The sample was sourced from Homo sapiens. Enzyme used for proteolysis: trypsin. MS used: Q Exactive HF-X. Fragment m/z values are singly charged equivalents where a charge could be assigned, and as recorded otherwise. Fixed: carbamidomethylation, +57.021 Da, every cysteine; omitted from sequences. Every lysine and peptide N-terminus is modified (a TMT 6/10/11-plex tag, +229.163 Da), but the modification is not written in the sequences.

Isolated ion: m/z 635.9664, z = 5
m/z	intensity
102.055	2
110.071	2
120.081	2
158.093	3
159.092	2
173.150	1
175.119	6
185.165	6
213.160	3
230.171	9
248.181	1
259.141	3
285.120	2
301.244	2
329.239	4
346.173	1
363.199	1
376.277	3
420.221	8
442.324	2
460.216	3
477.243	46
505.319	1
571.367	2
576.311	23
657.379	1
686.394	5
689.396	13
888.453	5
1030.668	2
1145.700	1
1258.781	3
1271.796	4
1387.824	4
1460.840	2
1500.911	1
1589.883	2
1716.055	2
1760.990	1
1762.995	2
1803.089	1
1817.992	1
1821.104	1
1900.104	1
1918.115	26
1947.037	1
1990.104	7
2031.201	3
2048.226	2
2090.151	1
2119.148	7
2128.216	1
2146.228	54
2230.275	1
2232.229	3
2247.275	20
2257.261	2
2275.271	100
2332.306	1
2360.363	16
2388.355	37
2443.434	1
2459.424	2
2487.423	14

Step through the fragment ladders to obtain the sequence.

Neutral mass 3174.796 Da (precursor m/z 635.9664, 5+).

Here is the y series, read from the C-terminus and starting from water plus a proton (19.018):
y1 175.119: +156.101 = R
y3 363.199: +188.080 = a gap that fits G + M, or S + T (order open)
y4 420.221: +57.022 = G
y5 477.243: +57.022 = G
y6 576.311: +99.068 = V
y7 689.396: +113.085 = L/I
Subtract the last y ion from the whole peptide (MH+): 2486.41 = a stretch of undetermined residues

The b series is read from the N-terminus and starts from a proton (1.007):
b1 329.239: +328.232 = V with the terminal +229.16
b2 442.324: +113.085 = L/I
b3 571.367: +129.043 = E
b4 686.394: +115.027 = D
b6 888.453: +202.059 = a gap that fits A + M, or D + S (order open)
b? 1716.055: +827.602 = a stretch of undetermined residues
b? 1803.089: +87.034 = S
b? 1918.115: +115.026 = D
b? 2031.201: +113.086 = L/I
b? 2146.228: +115.027 = D
b? 2275.271: +129.043 = E
b? 2388.355: +113.084 = L/I
b? 2487.423: +99.068 = V

Result: VLED{202.059}{827.602}SDLDELVLVGG{188.080}R, incomplete where a mass is shown. L stands for leucine or isoleucine, which have the same mass.

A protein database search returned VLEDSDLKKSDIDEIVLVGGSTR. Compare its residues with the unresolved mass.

202.059: SD, 202.059 by calculation
827.602: LK(+229.16)K(+229.16), 827.600 by calculation
188.080: ST, 188.080 by calculation
The whole peptide comes to 3174.796 Da, against 3174.796 measured.

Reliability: 0.99
Fragment matches: 2275.271 b14, 2146.228 b13, 477.243 y5, 2388.355 b15, 1918.115 b11, 576.311 y6, 2247.275 a14, 2360.363 a15, 2487.423 b16, 689.396 y7, 230.171 tag ion, 420.221 y4, 185.165 int IV-CO, 175.119 y1, 686.394 b4, 888.453 b6, 329.239 b1, 2031.201 b12, 213.160 int IV, 259.141 y2-NH3, 158.093 y1-NH3, 460.216 y5-NH3, 1716.055 b9, 2459.424 a16, 102.055 imm(E), 301.244 a1, 442.324 b2, 571.367 b3, 2257.261 b14-H2O, 2128.216 b13-H2O, 1803.089 b10, 1900.104 b11-H2O, 363.199 y3, 346.173 y3-NH3